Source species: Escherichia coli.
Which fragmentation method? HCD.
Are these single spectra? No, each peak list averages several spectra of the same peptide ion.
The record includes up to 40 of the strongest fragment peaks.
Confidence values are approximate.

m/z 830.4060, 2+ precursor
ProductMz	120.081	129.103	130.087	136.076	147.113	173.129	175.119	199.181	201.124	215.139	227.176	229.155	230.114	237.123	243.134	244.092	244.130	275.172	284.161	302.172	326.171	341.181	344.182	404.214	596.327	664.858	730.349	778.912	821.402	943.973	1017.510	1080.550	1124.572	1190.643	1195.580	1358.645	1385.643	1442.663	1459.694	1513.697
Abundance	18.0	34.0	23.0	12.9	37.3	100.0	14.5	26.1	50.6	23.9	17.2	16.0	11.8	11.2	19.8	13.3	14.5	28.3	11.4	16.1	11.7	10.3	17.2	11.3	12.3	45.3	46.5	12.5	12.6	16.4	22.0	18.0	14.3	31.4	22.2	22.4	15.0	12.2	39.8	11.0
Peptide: TVTYDFERLMEGAK (confidence 0.99)
Elemental formula: C73H114N18O24S
Backbone bonds with an ion: 8 of 13
Fragment annotation:
ion	m/z
immonium F	120.08
y1-H2O	129.10
y1-NH3	130.09
immonium Y	136.08
y1	147.11
a2	173.13
b2	201.12
y3	275.17
b3-H2O	284.16
b3	302.17
y4	404.21
y12++	730.35
p-H2O++	821.40
y9	1080.55
y10	1195.58
y11	1358.65
b11	1385.64
b12	1442.66
y12	1459.69
b13	1513.70